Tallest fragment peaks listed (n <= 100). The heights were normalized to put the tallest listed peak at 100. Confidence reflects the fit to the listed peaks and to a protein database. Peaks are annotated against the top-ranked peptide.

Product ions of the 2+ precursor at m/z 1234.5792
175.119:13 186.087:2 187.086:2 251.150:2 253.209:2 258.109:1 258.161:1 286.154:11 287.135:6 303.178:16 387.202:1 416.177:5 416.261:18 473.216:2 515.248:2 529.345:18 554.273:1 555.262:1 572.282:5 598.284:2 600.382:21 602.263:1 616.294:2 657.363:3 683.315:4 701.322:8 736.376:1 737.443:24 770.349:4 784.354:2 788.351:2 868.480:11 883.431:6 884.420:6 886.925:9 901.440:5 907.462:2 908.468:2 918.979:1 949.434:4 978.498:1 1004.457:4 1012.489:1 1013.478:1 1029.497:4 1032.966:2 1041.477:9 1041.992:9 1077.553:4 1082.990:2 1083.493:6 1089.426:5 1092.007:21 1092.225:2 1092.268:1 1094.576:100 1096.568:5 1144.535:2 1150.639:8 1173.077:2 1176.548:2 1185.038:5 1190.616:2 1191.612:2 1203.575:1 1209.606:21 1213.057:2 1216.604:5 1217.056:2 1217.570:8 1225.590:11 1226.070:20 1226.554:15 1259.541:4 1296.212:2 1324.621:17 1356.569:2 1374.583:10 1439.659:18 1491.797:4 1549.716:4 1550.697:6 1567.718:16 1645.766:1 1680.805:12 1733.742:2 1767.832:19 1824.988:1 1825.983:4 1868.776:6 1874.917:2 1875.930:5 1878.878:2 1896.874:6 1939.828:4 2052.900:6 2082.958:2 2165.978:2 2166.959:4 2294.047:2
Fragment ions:
175.119: y1 +R
303.178: y2 +Q
416.261: y3 +I
529.345: y4 +L
600.382: y5 +A
737.443: y6 +H
868.480: y7 +M
1094.576: y9 +PE
1209.606: y10 +D
1324.621: y11 +D
1439.659: y12 +D
1567.718: y13 +Q
784.354: y13(2+)
1680.805: y14 +L
1767.832: y15 +S
884.420: y15(2+)
1896.874: y16 +E
1041.477: y18(2+) +GQ
1092.007: y19(2+) +T
1185.038: y20(2+) +W
286.154: b2 +VW
387.202: b3 +T
572.282: b5 +GQ
701.322: b6 +E
788.351: b7 +S
901.440: b8 +L
1029.497: b9 +Q
1144.535: b10 +D
1259.541: b11 +D
1374.583: b12 +D
1868.776: b16
1939.828: b17 +A
2052.900: b18 +L
2165.978: b19 +I
1083.493: b19(2+)
2294.047: b20 +Q
1077.553: y9-17
1549.716: y13-18
1550.697: y13-17
1878.878: y16-18
1004.457: y17-17(2+)
1032.966: y18-17(2+)
1082.990: y19-18(2+)
1176.548: y20-17(2+)
554.273: b5-18
555.262: b5-17
683.315: b6-18
770.349: b7-18
883.431: b8-18
1356.569: b12-18
258.161: a2
1225.590: precursor-18(2+)
1226.070: precursor-17(2+)
186.087: internal GQ
258.109: internal QE
287.135: internal TGQ
416.177: internal TGQE
473.216: internal WTGQ
Peptide: VWTGQESLQDDDPEMHALIQR (99%)
Modified residues: none
Molecular formula: C105H162N30O37S
Mass error: +0.0 ppm
Matched intensity: 80%
Cleavages seen: 18 of 20
From protein: glycine hydroxymethyltransferase (NEMVEDRAFT_v1g184037, A7S060)
Residues: 32-52
Organism: Nematostella vectensis
Cleavage: one end was not made by the enzyme

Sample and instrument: Species of origin: Nematostella vectensis. Peptides were produced with trypsin as the protease. MS2 spectra: HCD, acquired on Q Exactive.